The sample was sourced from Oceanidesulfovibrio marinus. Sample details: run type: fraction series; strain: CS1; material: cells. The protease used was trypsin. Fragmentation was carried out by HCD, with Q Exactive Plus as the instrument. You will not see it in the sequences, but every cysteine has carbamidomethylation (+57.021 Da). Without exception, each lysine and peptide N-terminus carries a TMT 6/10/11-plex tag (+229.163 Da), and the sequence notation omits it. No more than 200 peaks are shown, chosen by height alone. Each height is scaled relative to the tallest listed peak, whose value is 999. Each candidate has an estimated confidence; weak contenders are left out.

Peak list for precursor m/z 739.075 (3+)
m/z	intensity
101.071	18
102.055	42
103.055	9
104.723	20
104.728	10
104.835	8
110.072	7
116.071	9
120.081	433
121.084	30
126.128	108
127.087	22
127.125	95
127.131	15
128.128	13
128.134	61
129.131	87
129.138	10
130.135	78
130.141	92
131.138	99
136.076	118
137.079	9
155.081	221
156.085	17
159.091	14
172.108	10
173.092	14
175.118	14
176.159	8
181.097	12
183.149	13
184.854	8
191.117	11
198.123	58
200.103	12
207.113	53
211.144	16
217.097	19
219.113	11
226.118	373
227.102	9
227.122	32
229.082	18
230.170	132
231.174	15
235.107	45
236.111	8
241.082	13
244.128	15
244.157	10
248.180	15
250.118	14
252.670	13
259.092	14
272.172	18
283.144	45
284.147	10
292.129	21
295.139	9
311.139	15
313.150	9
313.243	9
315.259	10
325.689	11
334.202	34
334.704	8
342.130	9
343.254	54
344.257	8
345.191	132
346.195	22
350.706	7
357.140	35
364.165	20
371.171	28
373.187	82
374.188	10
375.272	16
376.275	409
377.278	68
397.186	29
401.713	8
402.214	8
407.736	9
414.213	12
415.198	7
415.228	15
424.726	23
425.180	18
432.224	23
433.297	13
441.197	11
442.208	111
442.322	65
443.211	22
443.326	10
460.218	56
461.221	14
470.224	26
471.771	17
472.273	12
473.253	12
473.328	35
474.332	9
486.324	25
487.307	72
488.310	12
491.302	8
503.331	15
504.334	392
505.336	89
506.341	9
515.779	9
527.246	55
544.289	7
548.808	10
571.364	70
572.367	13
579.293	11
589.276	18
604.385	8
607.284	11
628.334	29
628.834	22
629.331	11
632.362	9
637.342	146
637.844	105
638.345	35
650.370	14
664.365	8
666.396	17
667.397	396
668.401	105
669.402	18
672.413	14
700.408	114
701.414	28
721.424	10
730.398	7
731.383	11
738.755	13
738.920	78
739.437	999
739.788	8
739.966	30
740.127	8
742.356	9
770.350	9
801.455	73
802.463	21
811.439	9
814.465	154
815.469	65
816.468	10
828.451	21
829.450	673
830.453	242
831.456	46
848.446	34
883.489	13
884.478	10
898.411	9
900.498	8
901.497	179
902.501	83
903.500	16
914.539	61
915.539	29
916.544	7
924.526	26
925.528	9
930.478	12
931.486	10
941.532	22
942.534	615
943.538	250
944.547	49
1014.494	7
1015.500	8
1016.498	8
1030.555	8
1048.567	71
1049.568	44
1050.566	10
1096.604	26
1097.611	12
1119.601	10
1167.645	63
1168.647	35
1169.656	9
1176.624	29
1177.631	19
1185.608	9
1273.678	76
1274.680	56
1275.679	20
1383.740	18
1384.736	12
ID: LVEEEIPGAFSFYQK - 99%
Intensity explained: 77%
Backbone bonds with an ion: 14 of 14
Precursor neutral mass: 2214.203 Da
Stretches of unproven order: none
Annotated peaks: y1 (376.28), y2 (504.33), y2++ (252.67), y3 (667.40), y3++ (334.20), y4 (814.47), y4++ (407.74), y5 (901.50), y6 (1048.57), y7 (1119.60), y8 (1176.62), y9 (1273.68), y9++ (637.34), b1 (343.25), b2 (442.32), b3 (571.36), b4 (700.41), b5 (829.45), b6 (942.53), b8 (1096.60), b9 (1167.65), y2-H2O (486.32), y2-NH3 (487.31), y2-NH3++ (244.16), y3-NH3 (650.37), y3-NH3++ (325.69), y5-H2O (883.49), y5-NH3 (884.48), y6-H2O (1030.56), y6-H2O++ (515.78), y9-H2O++ (628.33), b5-H2O (811.44), b6-H2O (924.53), b11-H2O (1383.74), a1 (315.26), a4 (672.41), a5 (801.46), a6 (914.54), internal-PG-CO (127.09), internal-PG (155.08), internal-IP-CO (183.15), internal-AF-CO (191.12), internal-FS-CO (207.11), internal-IP (211.14), internal-FS-H2O (217.10), internal-AF (219.11), internal-PGA (226.12), internal-FS (235.11), internal-EE-H2O (241.08), internal-EE (259.09), internal-FY-CO (283.14), internal-YQ (292.13), internal-FY (311.14), internal-PGAF (373.19), internal-PGAFS (460.22), internal-PGAFSF (607.28), imm Q (101.07), imm E (102.06), imm F (120.08), imm Y (136.08), intact tag (230.17), tag reporter (126.13), tag reporter (127.13), tag reporter (127.13), tag reporter (128.13), tag reporter (128.13), tag reporter (129.13), tag reporter (129.14), tag reporter (130.14), tag reporter (130.14), tag reporter (131.14), imm F 13C (121.08), imm Y 13C (137.08), internal-PG 13C (156.09), internal-PGA 13C (227.12), intact tag 13C (231.17), internal-FS 13C (236.11), internal-FY-CO 13C (284.15), y3++ 13C (334.70), b1 13C (344.26), internal-PGAF 13C (374.19), y1 13C (377.28), b2 13C (443.33), internal-PGAFS 13C (461.22), y2-NH3 13C (488.31), y2 13C (505.34), y2 13C2 (506.34), b3 13C (572.37), y9-H2O++ 13C (628.83), y9-H2O++ 13C2 (629.33), y9++ 13C (637.84), y9++ 13C2 (638.35), y3 13C (668.40), y3 13C2 (669.40), b4 13C (701.41), a5 13C (802.46), y4 13C (815.47), y4 13C2 (816.47), b5 13C (830.45), b5 13C2 (831.46), y5 13C (902.50), y5 13C2 (903.50), a6 13C (915.54), a6 13C2 (916.54), b6-H2O 13C (925.53), b6 13C (943.54), b6 13C2 (944.55), y6 13C (1049.57), y6 13C2 (1050.57), b8 13C (1097.61), b9 13C (1168.65), b9 13C2 (1169.66), y8 13C (1177.63), y9 13C (1274.68), y9 13C2 (1275.68), b11-H2O 13C (1384.74)